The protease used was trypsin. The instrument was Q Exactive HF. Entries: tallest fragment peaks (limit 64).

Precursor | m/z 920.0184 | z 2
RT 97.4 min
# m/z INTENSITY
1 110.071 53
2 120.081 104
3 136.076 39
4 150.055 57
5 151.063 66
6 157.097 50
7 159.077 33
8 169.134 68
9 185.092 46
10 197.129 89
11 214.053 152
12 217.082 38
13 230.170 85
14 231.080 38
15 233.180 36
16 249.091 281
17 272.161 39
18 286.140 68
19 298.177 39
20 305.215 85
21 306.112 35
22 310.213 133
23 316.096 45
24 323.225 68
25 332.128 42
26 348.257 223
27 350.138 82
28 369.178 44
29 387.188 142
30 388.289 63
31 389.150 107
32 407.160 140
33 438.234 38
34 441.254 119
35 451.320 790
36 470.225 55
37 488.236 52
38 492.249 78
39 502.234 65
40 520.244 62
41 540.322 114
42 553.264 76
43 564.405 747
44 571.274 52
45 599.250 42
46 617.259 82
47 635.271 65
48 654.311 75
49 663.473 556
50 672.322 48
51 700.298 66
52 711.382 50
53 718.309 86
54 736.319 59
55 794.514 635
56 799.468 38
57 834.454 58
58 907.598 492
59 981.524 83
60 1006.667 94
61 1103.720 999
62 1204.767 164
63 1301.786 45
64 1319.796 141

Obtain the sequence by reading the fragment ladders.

A neutral mass of 1838.022 Da follows from the precursor at m/z 920.0184 with charge 2+.

The y series is read from the C-terminus and starts from water plus a proton (19.018):
y1 451.320: +432.302 = K(+304.21)
y2 564.405: +113.085 = L/I
y3 663.473: +99.068 = V
y4 794.514: +131.041 = M
y5 907.598: +113.084 = L/I
y6 1006.667: +99.069 = V
y7 1103.720: +97.053 = P
y8 1204.767: +101.047 = T
y9 1319.796: +115.029 = D
End of the y ladder to MH+: 519.23 = residues not identified by this step

b series, read from the N-terminus, beginning at a proton (1.007):
b2 249.091: +248.084 = a gap (could be M(+15.99) + T, in either order)
b3 350.138: +101.047 = T
b4 407.160: +57.022 = G
b5 520.244: +113.084 = L/I
b6 635.271: +115.027 = D
b7 736.319: +101.048 = T

Sequence with mass gaps: {248.084}TGLDTPVLMVLK(+304.21). I and L are not distinguished.

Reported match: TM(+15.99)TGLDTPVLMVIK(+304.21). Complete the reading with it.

TM(+15.99) weighs 248.083, for the gap of 248.084.
Total: 1838.022 Da calculated, 1838.022 Da from the precursor.

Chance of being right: 0.99
Ion assignments: 159.08 [int(TG)]; 169.13 [int(PV-28)]; 185.09 [b2-64]; 197.13 [int(PV)]; 217.08 [int(DT)]; 231.08 [b2-18]; 249.09 [b2]; 272.16 [int(TGL)]; 286.14 [b3-64]; 298.18 [int(TPV)]; 305.22 [intact tag]; 306.11 [int(M(+15.99)TG)]; 310.21 [int(PVL)]; 332.13 [b3-18]; 350.14 [b3]; 387.19 [int(TGLD)]; 389.15 [b4-18]; 407.16 [b4]; 441.25 [int(PVLM)]; 451.32 [y1]; 492.25 [a5]; 502.23 [b5-18]; 520.24 [b5]; 540.32 [int(PVLMV)]; 564.41 [y2]; 571.27 [b6-64]; 617.26 [b6-18]; 635.27 [b6]; 663.47 [y3]; 672.32 [b7-64]; 718.31 [b7-18]; 736.32 [b7]; 794.51 [y4]; 907.60 [y5]; 981.52 [b10-64]; 1006.67 [y6]; 1103.72 [y7]; 1204.77 [y8]; 1301.79 [y9-18]; 1319.80 [y9]